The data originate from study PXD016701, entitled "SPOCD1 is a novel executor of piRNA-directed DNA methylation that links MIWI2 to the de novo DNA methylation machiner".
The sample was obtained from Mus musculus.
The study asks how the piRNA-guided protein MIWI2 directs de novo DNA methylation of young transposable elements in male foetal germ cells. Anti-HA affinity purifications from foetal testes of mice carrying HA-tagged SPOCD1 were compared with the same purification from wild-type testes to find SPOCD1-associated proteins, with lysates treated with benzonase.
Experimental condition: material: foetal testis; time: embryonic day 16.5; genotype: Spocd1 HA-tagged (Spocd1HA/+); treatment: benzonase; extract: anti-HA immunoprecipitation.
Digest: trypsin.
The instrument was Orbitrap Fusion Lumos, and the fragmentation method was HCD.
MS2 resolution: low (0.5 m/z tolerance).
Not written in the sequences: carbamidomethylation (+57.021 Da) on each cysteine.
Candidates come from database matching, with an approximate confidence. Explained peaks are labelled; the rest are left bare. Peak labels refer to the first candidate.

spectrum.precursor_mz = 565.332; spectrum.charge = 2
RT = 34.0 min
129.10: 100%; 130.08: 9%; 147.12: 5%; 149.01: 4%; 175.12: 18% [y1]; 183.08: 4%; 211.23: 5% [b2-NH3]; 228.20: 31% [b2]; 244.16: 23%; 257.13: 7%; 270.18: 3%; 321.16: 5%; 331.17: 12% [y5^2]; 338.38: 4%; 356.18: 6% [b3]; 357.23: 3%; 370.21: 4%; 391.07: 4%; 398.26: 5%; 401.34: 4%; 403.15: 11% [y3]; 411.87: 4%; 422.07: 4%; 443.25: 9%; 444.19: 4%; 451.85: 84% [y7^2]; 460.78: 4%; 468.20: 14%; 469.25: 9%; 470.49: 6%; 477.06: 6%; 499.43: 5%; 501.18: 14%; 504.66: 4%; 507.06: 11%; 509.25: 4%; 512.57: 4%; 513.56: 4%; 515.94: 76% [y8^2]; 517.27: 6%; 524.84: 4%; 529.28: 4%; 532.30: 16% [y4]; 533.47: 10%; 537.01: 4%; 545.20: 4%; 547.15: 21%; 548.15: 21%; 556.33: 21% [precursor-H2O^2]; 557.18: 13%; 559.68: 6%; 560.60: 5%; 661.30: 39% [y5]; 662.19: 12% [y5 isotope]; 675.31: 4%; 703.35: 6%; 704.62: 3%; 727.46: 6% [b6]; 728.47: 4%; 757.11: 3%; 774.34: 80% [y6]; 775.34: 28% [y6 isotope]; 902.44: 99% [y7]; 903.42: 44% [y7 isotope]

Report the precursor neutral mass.
M = (m/z − 1.00728) × 2 = 1128.649 Da.

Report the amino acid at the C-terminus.
The residue is arginine (R).

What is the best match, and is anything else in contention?
VKKLEEVER, 99%

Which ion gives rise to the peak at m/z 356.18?
The peak at m/z 356.18 is the ion b3, which here means the first 3 residues (VKK), charge 1+.

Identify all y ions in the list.
y1, y3, y4, y5, y6, y7 and y8.

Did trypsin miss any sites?
2: after K2 and K3.